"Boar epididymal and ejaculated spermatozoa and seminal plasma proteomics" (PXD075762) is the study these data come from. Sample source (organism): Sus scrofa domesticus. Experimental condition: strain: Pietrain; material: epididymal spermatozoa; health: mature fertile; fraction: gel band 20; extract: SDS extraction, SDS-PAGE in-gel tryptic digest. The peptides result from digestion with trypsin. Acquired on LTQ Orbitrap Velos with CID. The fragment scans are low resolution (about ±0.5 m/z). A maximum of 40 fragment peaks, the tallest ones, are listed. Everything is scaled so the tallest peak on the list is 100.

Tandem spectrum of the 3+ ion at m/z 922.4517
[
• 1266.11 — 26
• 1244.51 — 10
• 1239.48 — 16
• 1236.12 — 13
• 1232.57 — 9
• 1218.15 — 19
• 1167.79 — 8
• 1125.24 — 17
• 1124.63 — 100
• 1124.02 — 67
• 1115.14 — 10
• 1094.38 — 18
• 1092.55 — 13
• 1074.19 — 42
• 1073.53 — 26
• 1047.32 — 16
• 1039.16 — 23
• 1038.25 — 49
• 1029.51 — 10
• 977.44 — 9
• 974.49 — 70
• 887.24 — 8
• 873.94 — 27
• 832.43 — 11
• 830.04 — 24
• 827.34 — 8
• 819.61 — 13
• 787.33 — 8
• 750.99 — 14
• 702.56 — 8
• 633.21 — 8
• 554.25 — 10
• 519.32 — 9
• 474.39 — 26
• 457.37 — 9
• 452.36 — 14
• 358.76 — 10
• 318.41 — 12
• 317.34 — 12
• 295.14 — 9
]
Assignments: {"y6^2": 358.76, "b4": 519.32, "b12^2": 633.21, "y12^2": 750.99, "y14^2": 830.04, "y17^2": 974.49, "y18^2": 1038.25, "y20-H2O^2": 1115.14, "y20^2": 1124.02, "b22^2": 1218.15}
Suggested sequence: FNAWTAQSNSASEWLQIDLGSQRR
Certainty: 90%
Next best: n/a
Elemental formula: C120H181N37O39
Mass error: +0.6 ppm
Cleavages seen: 7 of 23
Measured neutral mass: 2764.333 Da
Order not fixed by the main ion series: F1-W4, T5-A6, S8-S10, A11-S12, E13-D18, L19-Q22